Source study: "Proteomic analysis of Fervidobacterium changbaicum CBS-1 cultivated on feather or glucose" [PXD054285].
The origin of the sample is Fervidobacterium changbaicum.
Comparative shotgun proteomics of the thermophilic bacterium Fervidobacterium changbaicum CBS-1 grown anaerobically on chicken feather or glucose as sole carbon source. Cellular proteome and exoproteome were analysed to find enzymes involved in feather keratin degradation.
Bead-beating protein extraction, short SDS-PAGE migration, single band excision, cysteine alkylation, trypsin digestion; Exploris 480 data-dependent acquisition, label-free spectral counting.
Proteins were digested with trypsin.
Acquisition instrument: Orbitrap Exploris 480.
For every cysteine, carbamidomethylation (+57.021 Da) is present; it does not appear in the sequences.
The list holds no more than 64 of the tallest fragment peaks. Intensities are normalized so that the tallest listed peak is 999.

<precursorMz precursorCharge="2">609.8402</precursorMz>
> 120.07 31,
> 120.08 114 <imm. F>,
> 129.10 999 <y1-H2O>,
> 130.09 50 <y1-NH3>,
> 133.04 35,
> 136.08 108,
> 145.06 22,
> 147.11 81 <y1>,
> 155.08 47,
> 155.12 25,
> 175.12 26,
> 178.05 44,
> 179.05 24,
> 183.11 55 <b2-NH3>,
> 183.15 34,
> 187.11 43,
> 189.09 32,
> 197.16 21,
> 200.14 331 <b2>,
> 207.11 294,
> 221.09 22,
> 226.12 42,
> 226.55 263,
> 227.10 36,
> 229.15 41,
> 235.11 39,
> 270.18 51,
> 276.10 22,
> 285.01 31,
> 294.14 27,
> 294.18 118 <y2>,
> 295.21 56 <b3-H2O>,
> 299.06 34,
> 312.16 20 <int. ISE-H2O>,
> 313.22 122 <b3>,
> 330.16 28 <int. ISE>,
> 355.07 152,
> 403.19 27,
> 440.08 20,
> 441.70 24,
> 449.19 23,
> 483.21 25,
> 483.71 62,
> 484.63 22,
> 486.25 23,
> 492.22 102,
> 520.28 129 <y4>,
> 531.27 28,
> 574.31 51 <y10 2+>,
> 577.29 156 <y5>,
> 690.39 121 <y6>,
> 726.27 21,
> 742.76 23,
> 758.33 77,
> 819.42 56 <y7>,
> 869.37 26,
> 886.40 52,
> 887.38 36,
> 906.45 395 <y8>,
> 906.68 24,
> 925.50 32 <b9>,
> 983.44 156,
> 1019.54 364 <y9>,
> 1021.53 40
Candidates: {"AKISELGPEFK": "confident"}
Theoretical neutral mass: 1217.6656 Da
Precursor mass error: +0.2 ppm
Protein match: Protein-export membrane protein SecF (secF, A0ABX5QS89)
Location: 59-69
Precursor neutral mass: 1217.666 Da